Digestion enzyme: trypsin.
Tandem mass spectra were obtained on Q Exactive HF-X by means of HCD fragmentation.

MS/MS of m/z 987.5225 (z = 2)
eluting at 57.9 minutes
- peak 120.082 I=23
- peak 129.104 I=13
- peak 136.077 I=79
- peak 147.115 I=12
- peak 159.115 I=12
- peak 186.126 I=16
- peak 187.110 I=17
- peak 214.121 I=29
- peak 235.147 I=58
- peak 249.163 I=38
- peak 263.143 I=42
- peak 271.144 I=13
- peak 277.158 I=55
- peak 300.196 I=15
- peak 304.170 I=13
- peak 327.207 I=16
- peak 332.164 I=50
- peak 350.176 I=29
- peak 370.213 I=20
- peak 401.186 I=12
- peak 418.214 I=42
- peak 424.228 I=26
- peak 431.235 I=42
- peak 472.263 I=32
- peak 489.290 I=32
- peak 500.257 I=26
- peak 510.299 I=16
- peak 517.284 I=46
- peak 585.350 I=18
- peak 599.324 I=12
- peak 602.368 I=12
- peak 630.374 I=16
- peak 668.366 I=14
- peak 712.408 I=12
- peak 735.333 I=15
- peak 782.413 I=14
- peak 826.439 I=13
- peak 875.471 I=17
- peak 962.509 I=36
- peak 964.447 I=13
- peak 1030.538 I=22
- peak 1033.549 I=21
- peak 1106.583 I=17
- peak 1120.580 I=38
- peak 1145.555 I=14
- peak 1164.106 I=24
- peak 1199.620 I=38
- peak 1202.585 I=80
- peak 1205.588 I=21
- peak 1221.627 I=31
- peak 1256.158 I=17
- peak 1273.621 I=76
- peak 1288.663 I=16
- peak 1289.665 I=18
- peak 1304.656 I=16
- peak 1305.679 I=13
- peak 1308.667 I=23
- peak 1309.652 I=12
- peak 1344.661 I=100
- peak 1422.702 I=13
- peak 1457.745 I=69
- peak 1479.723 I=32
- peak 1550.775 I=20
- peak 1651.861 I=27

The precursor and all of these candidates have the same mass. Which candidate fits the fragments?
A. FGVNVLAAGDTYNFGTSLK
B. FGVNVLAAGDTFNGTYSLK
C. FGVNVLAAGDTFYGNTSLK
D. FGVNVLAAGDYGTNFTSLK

B
Matched b and y ions: 10 for A, 13 for B, 11 for C and 10 for D.

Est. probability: 90%
Matched peaks: {"120.082": "imm(F)", "129.104": "y1-18", "136.077": "imm(Y)", "147.115": "y1", "271.144": "internal GVN", "304.170": "b3", "327.207": "internal NVL", "370.213": "internal GVNV", "401.186": "b4-17", "418.214": "b4", "489.290": "a5", "500.257": "b5-17", "510.299": "y4", "517.284": "b5", "630.374": "b6", "668.366": "y6", "782.413": "y7", "1030.538": "y9", "1145.555": "y10", "1202.585": "y11", "1273.621": "y12", "1344.661": "y13", "1457.745": "y14"}